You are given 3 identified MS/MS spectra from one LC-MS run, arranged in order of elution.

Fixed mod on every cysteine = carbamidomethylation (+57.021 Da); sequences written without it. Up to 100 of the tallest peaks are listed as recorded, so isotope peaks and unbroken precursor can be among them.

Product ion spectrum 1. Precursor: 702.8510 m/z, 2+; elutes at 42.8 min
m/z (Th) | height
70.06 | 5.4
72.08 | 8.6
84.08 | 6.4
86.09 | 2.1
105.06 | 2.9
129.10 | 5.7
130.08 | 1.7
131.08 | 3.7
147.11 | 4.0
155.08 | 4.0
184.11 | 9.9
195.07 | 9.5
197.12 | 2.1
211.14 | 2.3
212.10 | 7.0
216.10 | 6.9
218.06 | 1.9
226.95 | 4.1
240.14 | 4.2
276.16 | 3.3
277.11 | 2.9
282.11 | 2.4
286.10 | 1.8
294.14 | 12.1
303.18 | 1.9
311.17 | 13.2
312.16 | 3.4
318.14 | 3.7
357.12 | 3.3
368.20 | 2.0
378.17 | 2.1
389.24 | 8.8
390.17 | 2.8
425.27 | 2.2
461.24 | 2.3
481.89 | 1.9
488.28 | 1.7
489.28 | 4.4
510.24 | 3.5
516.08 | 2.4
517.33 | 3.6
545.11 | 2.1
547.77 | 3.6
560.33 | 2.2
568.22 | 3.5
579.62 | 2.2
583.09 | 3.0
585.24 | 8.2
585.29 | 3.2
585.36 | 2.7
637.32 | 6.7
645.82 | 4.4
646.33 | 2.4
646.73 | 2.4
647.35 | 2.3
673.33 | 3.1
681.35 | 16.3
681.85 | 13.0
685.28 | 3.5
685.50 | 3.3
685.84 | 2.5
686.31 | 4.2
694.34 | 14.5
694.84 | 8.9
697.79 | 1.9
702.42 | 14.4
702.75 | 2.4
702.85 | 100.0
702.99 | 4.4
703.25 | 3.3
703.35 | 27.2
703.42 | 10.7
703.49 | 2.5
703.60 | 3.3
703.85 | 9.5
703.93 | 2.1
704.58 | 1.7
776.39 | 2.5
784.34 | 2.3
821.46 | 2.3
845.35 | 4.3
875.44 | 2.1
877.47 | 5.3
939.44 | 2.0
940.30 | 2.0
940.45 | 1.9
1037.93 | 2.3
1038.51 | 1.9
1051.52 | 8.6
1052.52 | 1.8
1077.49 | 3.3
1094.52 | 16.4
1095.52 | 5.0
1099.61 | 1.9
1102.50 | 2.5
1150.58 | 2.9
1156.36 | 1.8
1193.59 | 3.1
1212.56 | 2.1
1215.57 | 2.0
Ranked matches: {"NPVGCGPYK(+43.01)LEK": "85%"}
Modifications: carbamylation on K9 | Intensity explained: 58% | Bonds covered: 10 of 11 | Measured neutral mass: 1403.687 Da
Interpreted peaks: 147.11 = y1 | 276.16 = y2 | 389.24 = y3 | 560.33 = y4 | 877.47 = y7 | 1094.52 = y9 | 547.77 = y9++ | 1193.59 = y10 | 645.82 = y11++ | 212.10 = b2 | 311.17 = b3 | 368.20 = b4 | 585.24 = b6 | 845.35 = b8 | 129.10 = y1-H2O | 130.08 = y1-NH3 | 510.24 = y8-H2O++ | 1077.49 = y9-NH3 | 637.32 = y11-NH3++ | 195.07 = b2-NH3 | 294.14 = b3-NH3 | 568.22 = b6-NH3 | 184.11 = a2 | 694.34 = precursor-NH3++ | 702.85 = precursor++ | 155.08 = internal GP | 318.14 = internal GPY | 70.06 = imm(P) | 72.08 = imm(V) | 84.08 = imm(K-NH3) | 86.09 = imm(L/I) | 694.84 = precursor-NH3++ iso1 | 703.35 = precursor++ iso1 | 1095.52 = y9 iso1

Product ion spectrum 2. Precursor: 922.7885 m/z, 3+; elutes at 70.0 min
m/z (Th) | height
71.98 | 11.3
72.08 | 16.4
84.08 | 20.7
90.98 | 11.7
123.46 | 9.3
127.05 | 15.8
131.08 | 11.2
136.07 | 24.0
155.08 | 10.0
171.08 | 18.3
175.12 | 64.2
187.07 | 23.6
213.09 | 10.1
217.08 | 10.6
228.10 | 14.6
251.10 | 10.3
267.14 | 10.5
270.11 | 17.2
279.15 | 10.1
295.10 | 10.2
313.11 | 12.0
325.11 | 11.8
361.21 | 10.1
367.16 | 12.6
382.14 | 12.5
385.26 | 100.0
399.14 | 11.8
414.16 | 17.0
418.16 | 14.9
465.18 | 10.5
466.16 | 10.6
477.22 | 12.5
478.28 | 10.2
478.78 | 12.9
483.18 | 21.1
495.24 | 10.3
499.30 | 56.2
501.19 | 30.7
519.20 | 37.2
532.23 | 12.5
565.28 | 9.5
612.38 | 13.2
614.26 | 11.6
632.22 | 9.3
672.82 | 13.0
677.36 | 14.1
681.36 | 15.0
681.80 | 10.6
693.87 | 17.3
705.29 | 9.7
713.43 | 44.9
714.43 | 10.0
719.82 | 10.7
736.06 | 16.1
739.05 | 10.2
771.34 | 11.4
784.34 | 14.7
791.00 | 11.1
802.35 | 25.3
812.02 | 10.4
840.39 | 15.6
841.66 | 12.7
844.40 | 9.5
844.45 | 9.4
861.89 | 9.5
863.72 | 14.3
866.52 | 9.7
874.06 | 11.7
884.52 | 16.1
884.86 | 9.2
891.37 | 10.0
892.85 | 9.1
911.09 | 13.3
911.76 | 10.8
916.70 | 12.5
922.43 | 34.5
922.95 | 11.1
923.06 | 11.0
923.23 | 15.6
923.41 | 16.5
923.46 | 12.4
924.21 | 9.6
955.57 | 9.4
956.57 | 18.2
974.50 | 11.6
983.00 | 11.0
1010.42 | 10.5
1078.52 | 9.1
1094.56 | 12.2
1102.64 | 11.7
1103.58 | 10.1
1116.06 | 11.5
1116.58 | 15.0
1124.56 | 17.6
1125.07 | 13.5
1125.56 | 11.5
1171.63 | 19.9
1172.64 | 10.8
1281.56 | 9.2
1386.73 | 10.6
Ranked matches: {"GESGSTPSVTGAYSVGSATDAK(+43.01)TLNPIR": "90%"}
Modifications: carbamylation on K22 | Intensity explained: 43% | Bonds covered: 14 of 27 | Measured neutral mass: 2765.344 Da
Interpreted peaks: 175.12 = y1 | 385.26 = y3 | 499.30 = y4 | 612.38 = y5 | 713.43 = y6 | 884.52 = y7 | 955.57 = y8 | 478.28 = y8++ | 1171.63 = y10 | 1386.73 = y13 | 693.87 = y13++ | 983.00 = y19++ | 1124.56 = y22++ | 187.07 = b2 | 418.16 = b5 | 519.20 = b6 | 802.35 = b9 | 1281.56 = b14 | 866.52 = y7-H2O | 974.50 = y19-NH3++ | 313.11 = b4-H2O | 501.19 = b6-H2O | 784.34 = b9-H2O | 217.08 = internal ES | 251.10 = internal YS | 72.08 = imm(V) | 136.07 = imm(Y) | 714.43 = y6 iso1 | 1125.07 = y22++ iso1 | 1172.64 = y10 iso1

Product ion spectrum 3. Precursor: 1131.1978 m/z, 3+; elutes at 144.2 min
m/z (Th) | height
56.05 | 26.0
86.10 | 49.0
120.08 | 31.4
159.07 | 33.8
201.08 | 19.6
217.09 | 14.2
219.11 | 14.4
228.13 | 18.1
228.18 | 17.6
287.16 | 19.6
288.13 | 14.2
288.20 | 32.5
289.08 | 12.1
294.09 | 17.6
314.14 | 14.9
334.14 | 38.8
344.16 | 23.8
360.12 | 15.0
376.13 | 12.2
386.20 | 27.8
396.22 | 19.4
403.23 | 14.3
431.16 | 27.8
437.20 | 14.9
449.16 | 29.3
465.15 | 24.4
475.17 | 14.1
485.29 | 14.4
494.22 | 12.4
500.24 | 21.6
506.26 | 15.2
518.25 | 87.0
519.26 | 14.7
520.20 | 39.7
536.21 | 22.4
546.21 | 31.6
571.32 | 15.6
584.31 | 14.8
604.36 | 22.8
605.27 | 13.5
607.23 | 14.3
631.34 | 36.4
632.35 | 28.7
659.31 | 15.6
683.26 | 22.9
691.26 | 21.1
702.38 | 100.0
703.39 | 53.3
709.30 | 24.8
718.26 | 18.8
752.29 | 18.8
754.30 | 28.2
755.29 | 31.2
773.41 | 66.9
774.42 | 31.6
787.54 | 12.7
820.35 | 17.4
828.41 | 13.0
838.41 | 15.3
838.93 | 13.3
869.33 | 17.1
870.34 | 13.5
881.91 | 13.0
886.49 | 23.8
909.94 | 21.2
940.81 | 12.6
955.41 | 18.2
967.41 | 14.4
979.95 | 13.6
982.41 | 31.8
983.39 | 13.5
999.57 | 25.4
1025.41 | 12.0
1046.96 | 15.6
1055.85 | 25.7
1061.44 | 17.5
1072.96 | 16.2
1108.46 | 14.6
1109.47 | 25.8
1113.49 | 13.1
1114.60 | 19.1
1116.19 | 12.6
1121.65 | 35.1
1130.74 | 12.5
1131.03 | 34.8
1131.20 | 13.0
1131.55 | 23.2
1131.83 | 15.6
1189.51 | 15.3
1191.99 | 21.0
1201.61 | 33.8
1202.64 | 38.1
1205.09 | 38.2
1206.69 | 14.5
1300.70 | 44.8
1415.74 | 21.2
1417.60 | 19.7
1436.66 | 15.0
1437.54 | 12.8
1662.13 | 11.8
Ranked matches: {"DAFDAYADIFATDVAEMQDVSDLLAAIDDLR via the M+2 peak": "95%"}
Modifications: none | Intensity explained: 44% | Bonds covered: 18 of 30 | Measured neutral mass: 3390.572 Da (M+2 peak)
Interpreted peaks: 288.20 = y2 | 403.23 = y3 | 518.25 = y4 | 631.34 = y5 | 702.38 = y6 | 773.41 = y7 | 886.49 = y8 | 999.57 = y9 | 1114.60 = y10 | 1300.70 = y12 | 1415.74 = y13 | 334.14 = b3 | 449.16 = b4 | 520.20 = b5 | 683.26 = b6 | 754.30 = b7 | 869.33 = b8 | 982.41 = b9 | 386.20 = y3-NH3 | 500.24 = y4-H2O | 431.16 = b4-H2O | 159.07 = a2 | 86.10 = imm(L/I) | 120.08 = imm(F) | 519.26 = y4 iso1 | 632.35 = y5 iso1 | 703.39 = y6 iso1 | 774.42 = y7 iso1 | 870.34 = b8 iso1

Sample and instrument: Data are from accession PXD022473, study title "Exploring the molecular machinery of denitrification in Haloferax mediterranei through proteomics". Organism of origin: Haloferax mediterranei ATCC 33500. The digestion used trypsin. The method of fragmentation was CID.